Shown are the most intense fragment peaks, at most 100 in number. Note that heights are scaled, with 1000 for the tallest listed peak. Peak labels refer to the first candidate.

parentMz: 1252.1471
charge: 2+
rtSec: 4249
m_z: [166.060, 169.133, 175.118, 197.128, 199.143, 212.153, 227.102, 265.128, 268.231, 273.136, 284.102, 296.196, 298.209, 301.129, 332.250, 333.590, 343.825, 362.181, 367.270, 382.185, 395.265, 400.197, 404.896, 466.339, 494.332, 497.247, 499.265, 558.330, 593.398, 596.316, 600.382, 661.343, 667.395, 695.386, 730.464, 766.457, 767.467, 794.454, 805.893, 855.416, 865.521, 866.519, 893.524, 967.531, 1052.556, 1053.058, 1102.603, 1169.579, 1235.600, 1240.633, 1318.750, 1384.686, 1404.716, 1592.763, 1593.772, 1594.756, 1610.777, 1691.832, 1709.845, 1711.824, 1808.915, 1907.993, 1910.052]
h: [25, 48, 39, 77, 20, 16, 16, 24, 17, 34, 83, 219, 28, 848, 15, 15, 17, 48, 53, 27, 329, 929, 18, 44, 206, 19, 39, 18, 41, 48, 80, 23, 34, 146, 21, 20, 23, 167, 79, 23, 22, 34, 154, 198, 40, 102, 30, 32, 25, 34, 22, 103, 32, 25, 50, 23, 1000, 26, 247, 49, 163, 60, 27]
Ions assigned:
mz,ion
175.118,y1
600.382,y5
967.531,y8
1169.579,y10
1240.633,y11
1384.686,y13
1610.777,y15
805.893,y15²⁺
1709.845,y16
855.416,y16²⁺
1808.915,y17
1907.993,y18
1052.556,y20²⁺
301.129,b2
400.197,b3
497.247,b4
596.316,b5
695.386,b6
794.454,b7
893.524,b8
1592.763,y15-H2O
1691.832,y16-H2O
382.185,b3-H2O
273.136,a2
667.395,a6
766.457,a7
169.133,internal VP-CO
197.128,internal VP
199.143,internal VV
227.102,internal PE
296.196,internal VPV
395.265,internal VPVV
494.332,internal PVVVV
Leading candidate: YHVPVVVVPEGSASDTHEQAILR - 0.99
Molecular formula: C111H175N31O35
Monoisotopic mass: 2502.2867 Da
Precursor mass error: -2.8 ppm
Backbone bonds with an ion: 13 of 22
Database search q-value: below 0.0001
Protein match: Dolichyl-diphosphooligosaccharide--protein glycosyltransferase subunit 2 (RPN2, P04844)
Location: 267-289
Species: Homo sapiens
Stretches of unproven order: Y1-H2, P9-E10, G11-S12, S14-D15, T16-E18, Q19-L22

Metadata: Sample source (organism): Homo sapiens. Sample conditions: material: retinal pigment epithelium, organelle-enriched fraction; clinical group: early AMD (Minnesota Grading System stage 2). The protein sample was treated with trypsin for digestion. Note that the instrument was Orbitrap Fusion Lumos.